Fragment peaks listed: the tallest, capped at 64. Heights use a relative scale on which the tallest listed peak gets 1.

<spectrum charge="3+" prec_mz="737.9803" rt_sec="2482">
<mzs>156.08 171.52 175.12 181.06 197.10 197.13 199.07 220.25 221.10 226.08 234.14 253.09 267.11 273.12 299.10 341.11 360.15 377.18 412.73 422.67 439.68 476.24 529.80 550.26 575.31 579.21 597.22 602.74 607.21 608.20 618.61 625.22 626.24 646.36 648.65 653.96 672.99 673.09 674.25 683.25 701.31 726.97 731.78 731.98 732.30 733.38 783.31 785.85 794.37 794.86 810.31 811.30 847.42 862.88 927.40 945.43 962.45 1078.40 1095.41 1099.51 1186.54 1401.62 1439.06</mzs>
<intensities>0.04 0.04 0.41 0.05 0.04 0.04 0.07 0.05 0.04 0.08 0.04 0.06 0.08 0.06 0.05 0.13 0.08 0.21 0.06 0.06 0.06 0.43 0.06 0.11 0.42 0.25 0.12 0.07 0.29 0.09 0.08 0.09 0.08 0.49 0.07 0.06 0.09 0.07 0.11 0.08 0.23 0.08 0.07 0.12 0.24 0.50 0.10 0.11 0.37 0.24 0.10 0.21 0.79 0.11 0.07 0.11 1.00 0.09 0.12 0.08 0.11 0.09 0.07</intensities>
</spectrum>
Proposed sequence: ENDEHWSQSHDNSAVVSDR - 0.99
Elemental formula: C89H130N30O37
Monoisotopic mass: 2210.9213 Da
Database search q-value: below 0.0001
Protein match: GIT2 (MEDL_40027, A0A8S3T8K4)
Location: 395-413
Stretches of unproven order: E1-D3, S7-Q8, S17-D18
Marked peaks: 175.12 [y(1)]; 377.18 [y(3)]; 476.24 [y(4)]; 575.31 [y(5)]; 646.36 [y(6)]; 733.38 [y(7)]; 847.42 [y(8)]; 962.45 [y(9)]; 1099.51 [y(10)]; 550.26 [y(10)++]; 1186.54 [y(11)]; 1401.62 [y(13)]; 701.31 [y(13)++]; 862.88 [y(15)++]; 927.40 [y(16)++]; 618.61 [y(16)+++]; 625.22 [b(5)]; 811.30 [b(6)]; 683.25 [b(11)++]; 273.12 [y(2)-NH3]; 360.15 [y(3)-NH3]; 945.43 [y(9)-NH3]; 785.85 [y(14)-NH3++]; 226.08 [b(2)-H2O]; 341.11 [b(3)-H2O]; 607.21 [b(5)-H2O]; 608.20 [b(5)-NH3]; 1095.41 [b(9)-H2O]; 674.25 [b(11)-H2O++]; 810.31 [b(14)-H2O++]; 597.22 [a(5)]; 731.98 [prec-H2O+++]; 732.30 [prec-NH3+++]; 253.09 [HD internal]; 267.11 [EH internal]

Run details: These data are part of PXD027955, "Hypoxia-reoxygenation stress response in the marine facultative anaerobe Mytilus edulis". The sample comes from Mytilus edulis. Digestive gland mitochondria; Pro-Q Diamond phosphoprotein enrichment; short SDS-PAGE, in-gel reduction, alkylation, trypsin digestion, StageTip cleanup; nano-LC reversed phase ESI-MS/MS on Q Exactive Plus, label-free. Experimental condition: material: digestive gland mitochondria; extract: phosphoprotein enrichment; treatment: normoxic control. Enzyme: trypsin.